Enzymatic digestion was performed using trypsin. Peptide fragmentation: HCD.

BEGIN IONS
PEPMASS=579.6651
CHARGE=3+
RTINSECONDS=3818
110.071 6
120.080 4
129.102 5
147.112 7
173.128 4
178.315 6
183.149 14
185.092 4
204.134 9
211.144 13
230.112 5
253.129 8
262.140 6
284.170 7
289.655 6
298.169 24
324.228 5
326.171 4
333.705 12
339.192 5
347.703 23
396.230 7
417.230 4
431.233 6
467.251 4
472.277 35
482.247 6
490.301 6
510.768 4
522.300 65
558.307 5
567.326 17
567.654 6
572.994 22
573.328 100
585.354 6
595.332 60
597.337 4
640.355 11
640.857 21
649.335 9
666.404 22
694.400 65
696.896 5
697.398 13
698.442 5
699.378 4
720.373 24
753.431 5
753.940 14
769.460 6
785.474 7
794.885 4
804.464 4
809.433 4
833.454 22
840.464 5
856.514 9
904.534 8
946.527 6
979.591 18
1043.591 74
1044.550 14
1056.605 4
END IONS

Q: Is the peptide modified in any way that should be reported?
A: Yes. To report: oxidation on M13.

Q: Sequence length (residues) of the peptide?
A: Length: 17 residues.

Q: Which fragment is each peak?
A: {"147.112": "y1", "204.134": "y2", "649.335": "y6", "720.373": "y7", "833.454": "y8", "417.230": "y8++", "1043.591": "y10", "522.300": "y10++", "482.247": "b5", "595.332": "b6", "298.169": "b6++", "694.400": "b7", "347.703": "b7++", "396.230": "b8++", "904.534": "b9", "129.102": "y1-H2O", "769.460": "y8-CH4SO", "979.591": "y10-CH4SO", "490.301": "y10-CH4SO++", "289.655": "b6-NH3++", "339.192": "b7-NH3++", "666.404": "a7", "183.149": "int PL-CO", "211.144": "int PL", "324.228": "int PLL"}

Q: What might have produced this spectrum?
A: GRPGNLVPLLAQM(+15.99)AVGK
Posterior probability: 0.99
Next best: none found